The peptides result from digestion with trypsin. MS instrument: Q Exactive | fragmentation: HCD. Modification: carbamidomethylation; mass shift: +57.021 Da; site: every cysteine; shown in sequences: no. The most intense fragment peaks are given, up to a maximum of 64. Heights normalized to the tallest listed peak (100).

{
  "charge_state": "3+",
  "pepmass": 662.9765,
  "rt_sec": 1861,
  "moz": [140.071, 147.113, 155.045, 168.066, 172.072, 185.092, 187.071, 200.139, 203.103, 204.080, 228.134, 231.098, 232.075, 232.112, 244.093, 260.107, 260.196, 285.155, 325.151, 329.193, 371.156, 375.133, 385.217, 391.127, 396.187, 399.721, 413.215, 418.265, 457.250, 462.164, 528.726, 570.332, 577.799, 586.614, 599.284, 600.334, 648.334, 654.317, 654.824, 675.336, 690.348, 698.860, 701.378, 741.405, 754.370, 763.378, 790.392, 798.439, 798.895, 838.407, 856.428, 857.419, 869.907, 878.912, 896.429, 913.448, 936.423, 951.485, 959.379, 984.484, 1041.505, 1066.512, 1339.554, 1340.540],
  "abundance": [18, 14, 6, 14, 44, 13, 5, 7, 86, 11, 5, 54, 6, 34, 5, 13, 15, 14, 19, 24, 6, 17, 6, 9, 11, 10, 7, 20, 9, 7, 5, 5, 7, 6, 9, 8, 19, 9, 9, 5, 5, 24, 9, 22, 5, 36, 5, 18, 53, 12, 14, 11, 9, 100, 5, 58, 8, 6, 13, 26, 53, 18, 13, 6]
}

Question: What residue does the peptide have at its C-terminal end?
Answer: Residue: lysine (K).

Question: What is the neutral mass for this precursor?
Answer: 1985.908 Da, which is the difference m/z − 1.00728 multiplied by 3.

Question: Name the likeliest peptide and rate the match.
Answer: TECAETPRDEPPADGTLK (firm, 99%)

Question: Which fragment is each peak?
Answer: y1 = 147.11, internal AD = 187.07, a2 = 203.10, internal CA-CO = 204.08, b2 = 231.10, internal CA = 232.08, internal ADG = 244.09, y2 = 260.20, b3 = 391.13, y8²⁺ = 399.72, y4 = 418.27, b4 = 462.16, y12²⁺ = 648.33, y13-NH3²⁺ = 690.35, y13²⁺ = 698.86, y7 = 701.38, y14-H2O²⁺ = 754.37, y14²⁺ = 763.38, y15-NH3²⁺ = 790.39, y8 = 798.44, y15²⁺ = 798.90, y16-H2O²⁺ = 869.91, y16²⁺ = 878.91
Further peaks fit a co-eluting peptide: GGGLGQGVQGDAGPR, 2+, precursor 663.34. Ions: b3 = 172.07, b4 = 285.16, y3 = 329.19, y9 = 856.43, y10 = 984.48, y11 = 1041.51